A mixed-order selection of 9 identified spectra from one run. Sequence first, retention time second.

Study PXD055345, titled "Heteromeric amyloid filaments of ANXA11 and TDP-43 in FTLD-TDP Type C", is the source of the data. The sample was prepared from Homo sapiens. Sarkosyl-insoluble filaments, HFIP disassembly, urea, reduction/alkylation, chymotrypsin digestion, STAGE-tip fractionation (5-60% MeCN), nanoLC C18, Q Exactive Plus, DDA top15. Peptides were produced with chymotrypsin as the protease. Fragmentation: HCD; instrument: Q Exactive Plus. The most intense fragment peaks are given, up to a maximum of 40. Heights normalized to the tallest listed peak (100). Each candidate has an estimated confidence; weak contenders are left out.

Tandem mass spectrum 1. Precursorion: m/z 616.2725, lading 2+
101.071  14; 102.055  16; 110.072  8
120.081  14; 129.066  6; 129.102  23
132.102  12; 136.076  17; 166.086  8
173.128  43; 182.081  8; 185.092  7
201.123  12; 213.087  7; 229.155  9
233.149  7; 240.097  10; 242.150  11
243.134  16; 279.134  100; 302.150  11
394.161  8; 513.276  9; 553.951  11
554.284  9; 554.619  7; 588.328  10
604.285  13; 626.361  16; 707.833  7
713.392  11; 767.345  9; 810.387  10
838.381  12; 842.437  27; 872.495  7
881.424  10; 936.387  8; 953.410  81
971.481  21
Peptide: RNEGFYADPY (0.99)
Identified fragments:
| m/z | ion |
|---|---|
| 102.055 | imm E |
| 120.081 | imm F |
| 136.076 | imm Y |
| 182.081 | y1 |
| 185.092 | int(DP-CO) |
| 213.087 | int(DP) |
| 279.134 | y2 |
| 394.161 | y3 |
| 604.285 | b5 |
| 767.345 | b6 |
| 810.387 | a7 |
| 838.381 | b7 |
| 936.387 | b8-NH3 |
| 953.410 | b8 |
Retention time: 57.0 min

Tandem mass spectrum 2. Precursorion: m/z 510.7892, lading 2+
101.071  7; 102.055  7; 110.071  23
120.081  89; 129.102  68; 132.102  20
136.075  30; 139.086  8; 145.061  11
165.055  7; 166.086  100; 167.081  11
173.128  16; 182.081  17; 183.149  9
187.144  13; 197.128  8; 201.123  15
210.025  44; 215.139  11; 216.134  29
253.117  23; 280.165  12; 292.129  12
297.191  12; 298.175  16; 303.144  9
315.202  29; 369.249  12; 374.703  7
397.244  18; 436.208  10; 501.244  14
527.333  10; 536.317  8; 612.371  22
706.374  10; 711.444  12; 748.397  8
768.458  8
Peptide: SKVPSLVGSF (0.99)
Identified fragments:
| m/z | ion |
|---|---|
| 120.081 | imm F |
| 145.061 | int(GS) |
| 166.086 | y1 |
| 173.128 | int(SL-CO) |
| 197.128 | int(VP) |
| 201.123 | int(SL) |
| 216.134 | b2 |
| 253.117 | y2 |
| 292.129 | y3-H2O |
| 297.191 | b3-H2O |
| 298.175 | b3-NH3 |
| 315.202 | b3 |
| 397.244 | int(VPSL) |
| 612.371 | b6 |
| 706.374 | y7 |
| 711.444 | b7 |
| 768.458 | b8 |
Retention time: 80.9 min

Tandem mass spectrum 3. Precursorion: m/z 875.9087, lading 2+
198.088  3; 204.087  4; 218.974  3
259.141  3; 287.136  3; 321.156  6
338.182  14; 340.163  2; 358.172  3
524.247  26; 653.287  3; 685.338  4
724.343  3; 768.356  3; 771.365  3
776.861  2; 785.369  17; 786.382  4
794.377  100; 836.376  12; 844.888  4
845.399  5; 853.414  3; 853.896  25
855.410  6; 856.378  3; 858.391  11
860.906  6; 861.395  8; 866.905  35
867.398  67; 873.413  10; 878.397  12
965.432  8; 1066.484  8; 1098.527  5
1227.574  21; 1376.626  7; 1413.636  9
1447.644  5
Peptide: GTGAAGNRTSPQEGERY (0.99)
Identified fragments:
| m/z | ion |
|---|---|
| 198.088 | b3-H2O |
| 259.141 | a4 |
| 287.136 | b4 |
| 321.156 | y2-NH3 |
| 338.182 | y2 |
| 340.163 | b5-H2O |
| 358.172 | b5 |
| 524.247 | y4 |
| 653.287 | y5 |
| 685.338 | b8 |
| 768.356 | y14²⁺ |
| 776.861 | b16-NH3²⁺ |
| 785.369 | b16²⁺ |
| 786.382 | b9 |
| 855.410 | b10-H2O |
| 866.905 | precursor-H2O²⁺ |
| 867.398 | precursor-NH3²⁺ |
| 873.413 | b10 |
| 878.397 | y7 |
| 965.432 | y8 |
| 1066.484 | y9 |
| 1098.527 | b12 |
| 1227.574 | b13 |
| 1376.626 | y12-NH3 |
| 1413.636 | b15 |
| 1447.644 | y13-NH3 |
Retention time: 16.4 min

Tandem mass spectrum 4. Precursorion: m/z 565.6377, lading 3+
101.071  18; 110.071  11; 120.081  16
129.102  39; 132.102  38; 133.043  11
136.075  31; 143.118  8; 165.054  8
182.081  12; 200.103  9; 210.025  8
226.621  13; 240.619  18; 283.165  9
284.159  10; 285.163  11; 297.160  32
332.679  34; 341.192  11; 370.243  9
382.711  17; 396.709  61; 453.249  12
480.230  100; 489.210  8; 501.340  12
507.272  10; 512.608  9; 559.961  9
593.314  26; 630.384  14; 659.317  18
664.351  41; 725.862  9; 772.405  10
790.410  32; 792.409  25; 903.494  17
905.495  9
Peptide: DRAHIAQLC(cam)EKAGLL (0.99)
Identified fragments:
| m/z | ion |
|---|---|
| 101.071 | imm Q |
| 110.071 | imm H |
| 132.102 | y1 |
| 133.043 | imm C(cam) |
| 200.103 | int(AQ) |
| 240.619 | b4²⁺ |
| 297.160 | b5²⁺ |
| 332.679 | b6²⁺ |
| 370.243 | int(KAGL) |
| 396.709 | b7²⁺ |
| 453.249 | b8²⁺ |
| 480.230 | b4 |
| 489.210 | int(C(cam)EKA) |
| 501.340 | y5 |
| 507.272 | y9-H2O²⁺ |
| 559.961 | precursor-NH3³⁺ |
| 593.314 | b5 |
| 630.384 | y6 |
| 664.351 | b6 |
| 725.862 | b13²⁺ |
| 772.405 | y7-H2O |
| 790.410 | y7 |
| 792.409 | b7 |
| 903.494 | y8 |
| 905.495 | b8 |
Retention time: 66.4 min

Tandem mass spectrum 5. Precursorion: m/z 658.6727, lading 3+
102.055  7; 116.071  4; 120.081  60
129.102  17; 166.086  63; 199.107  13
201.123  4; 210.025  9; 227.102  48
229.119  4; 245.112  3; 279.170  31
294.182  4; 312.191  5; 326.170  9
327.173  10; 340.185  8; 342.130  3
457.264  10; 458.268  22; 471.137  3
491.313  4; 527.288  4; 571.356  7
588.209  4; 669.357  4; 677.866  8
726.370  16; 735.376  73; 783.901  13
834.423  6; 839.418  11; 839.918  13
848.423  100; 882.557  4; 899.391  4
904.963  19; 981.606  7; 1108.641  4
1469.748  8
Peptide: KKEGKPTIVEEDDPELF (0.99)
Identified fragments:
| m/z | ion |
|---|---|
| 102.055 | imm E |
| 120.081 | imm F |
| 129.102 | b2²⁺ |
| 166.086 | y1 |
| 199.107 | int(PT) |
| 201.123 | int(VE-CO) |
| 227.102 | int(PE) |
| 229.119 | int(VE) |
| 279.170 | y2 |
| 294.182 | int(PTI-H2O) |
| 312.191 | int(PTI) |
| 340.185 | int(PEL) |
| 342.130 | int(DPE) |
| 491.313 | b9²⁺ |
| 571.356 | b5 |
| 669.357 | b12-NH3²⁺ |
| 677.866 | b12²⁺ |
| 726.370 | b13-H2O²⁺ |
| 735.376 | b13²⁺ |
| 783.901 | b14²⁺ |
| 839.418 | b15-H2O²⁺ |
| 839.918 | b15-NH3²⁺ |
| 848.423 | b15²⁺ |
| 904.963 | b16²⁺ |
| 981.606 | b9 |
| 1469.748 | b13 |
Retention time: 66.9 min

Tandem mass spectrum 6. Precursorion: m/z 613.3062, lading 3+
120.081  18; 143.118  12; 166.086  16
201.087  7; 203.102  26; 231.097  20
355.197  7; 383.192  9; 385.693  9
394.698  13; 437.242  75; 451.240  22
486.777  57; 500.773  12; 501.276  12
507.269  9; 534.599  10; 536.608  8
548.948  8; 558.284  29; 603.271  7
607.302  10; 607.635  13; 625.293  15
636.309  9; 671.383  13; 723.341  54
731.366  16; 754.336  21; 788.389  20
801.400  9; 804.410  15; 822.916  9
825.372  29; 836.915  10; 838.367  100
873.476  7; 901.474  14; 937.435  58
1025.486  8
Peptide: TETRDKGIVDSERNAF (0.99)
Identified fragments:
| m/z | ion |
|---|---|
| 120.081 | imm F |
| 166.086 | y1 |
| 203.102 | a2 |
| 231.097 | b2 |
| 385.693 | b7-H2O²⁺ |
| 394.698 | b7²⁺ |
| 451.240 | b8²⁺ |
| 500.773 | b9²⁺ |
| 501.276 | int(TRDK) |
| 507.269 | y4 |
| 536.608 | y14³⁺ |
| 558.284 | b10²⁺ |
| 603.271 | b5 |
| 607.302 | precursor-H2O³⁺ |
| 607.635 | precursor-NH3³⁺ |
| 636.309 | y5 |
| 723.341 | y6 |
| 731.366 | b6 |
| 788.389 | b7 |
| 801.400 | b14²⁺ |
| 804.410 | y14²⁺ |
| 836.915 | b15²⁺ |
| 838.367 | y7 |
| 873.476 | a8 |
| 901.474 | b8 |
| 937.435 | y8 |
Retention time: 38.0 min

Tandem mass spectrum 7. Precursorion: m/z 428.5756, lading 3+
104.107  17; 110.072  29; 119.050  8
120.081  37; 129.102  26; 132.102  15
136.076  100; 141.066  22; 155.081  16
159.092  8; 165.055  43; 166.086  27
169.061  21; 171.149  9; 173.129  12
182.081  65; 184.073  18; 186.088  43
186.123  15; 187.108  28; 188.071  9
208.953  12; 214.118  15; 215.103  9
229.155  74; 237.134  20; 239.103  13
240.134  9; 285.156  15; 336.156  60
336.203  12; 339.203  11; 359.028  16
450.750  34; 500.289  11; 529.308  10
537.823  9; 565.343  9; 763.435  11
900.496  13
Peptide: ANVVHVKSLPGY (0.99)
Identified fragments:
| m/z | ion |
|---|---|
| 110.072 | imm H |
| 136.076 | imm Y |
| 155.081 | int(PG) |
| 169.061 | b2-NH3 |
| 182.081 | y1 |
| 186.088 | b2 |
| 186.123 | int(NV-CO) |
| 214.118 | int(NV) |
| 237.134 | int(VH) |
| 239.103 | y2 |
| 285.156 | b3 |
| 336.156 | y3 |
| 336.203 | int(VVH) |
| 450.750 | y8²⁺ |
| 500.289 | y9²⁺ |
| 763.435 | y7 |
| 900.496 | y8 |
Retention time: 50.3 min

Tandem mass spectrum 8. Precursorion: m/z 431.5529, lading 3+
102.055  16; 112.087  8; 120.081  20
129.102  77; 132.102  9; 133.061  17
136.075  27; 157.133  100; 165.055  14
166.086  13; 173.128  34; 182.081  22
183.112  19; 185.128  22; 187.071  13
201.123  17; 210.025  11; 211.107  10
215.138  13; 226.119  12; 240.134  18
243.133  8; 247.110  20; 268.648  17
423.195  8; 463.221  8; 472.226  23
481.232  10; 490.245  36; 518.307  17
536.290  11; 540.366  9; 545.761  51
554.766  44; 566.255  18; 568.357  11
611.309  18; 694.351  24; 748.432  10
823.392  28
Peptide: ALEGVEKERDF (0.99)
Identified fragments:
| m/z | ion |
|---|---|
| 102.055 | imm E |
| 112.087 | imm R-NH3 |
| 120.081 | imm F |
| 157.133 | a2 |
| 166.086 | y1 |
| 185.128 | b2 |
| 187.071 | int(EG) |
| 215.138 | int(LE-CO) |
| 243.133 | int(LE) |
| 490.245 | y8²⁺ |
| 545.761 | y9-H2O²⁺ |
| 554.766 | y9²⁺ |
| 566.255 | y4 |
| 611.309 | y10²⁺ |
| 694.351 | y5 |
| 823.392 | y6 |
Retention time: 40.4 min

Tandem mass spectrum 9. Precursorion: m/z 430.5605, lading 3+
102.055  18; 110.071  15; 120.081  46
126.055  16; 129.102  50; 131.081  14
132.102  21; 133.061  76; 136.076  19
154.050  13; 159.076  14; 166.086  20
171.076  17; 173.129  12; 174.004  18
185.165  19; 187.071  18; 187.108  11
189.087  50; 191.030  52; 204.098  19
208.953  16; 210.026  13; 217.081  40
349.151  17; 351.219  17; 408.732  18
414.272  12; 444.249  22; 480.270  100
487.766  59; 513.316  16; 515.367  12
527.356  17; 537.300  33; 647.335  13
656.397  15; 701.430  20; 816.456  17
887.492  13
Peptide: SEVSADGEKRVL (0.99)
Identified fragments:
| m/z | ion |
|---|---|
| 102.055 | imm E |
| 132.102 | y1 |
| 189.087 | a2 |
| 217.081 | b2 |
| 351.219 | y6²⁺ |
| 408.732 | y7²⁺ |
| 444.249 | y8²⁺ |
| 487.766 | y9²⁺ |
| 513.316 | int(EKRV) |
| 515.367 | y4 |
| 537.300 | y10²⁺ |
| 701.430 | y6 |
| 816.456 | y7 |
| 887.492 | y8 |
Retention time: 28.8 min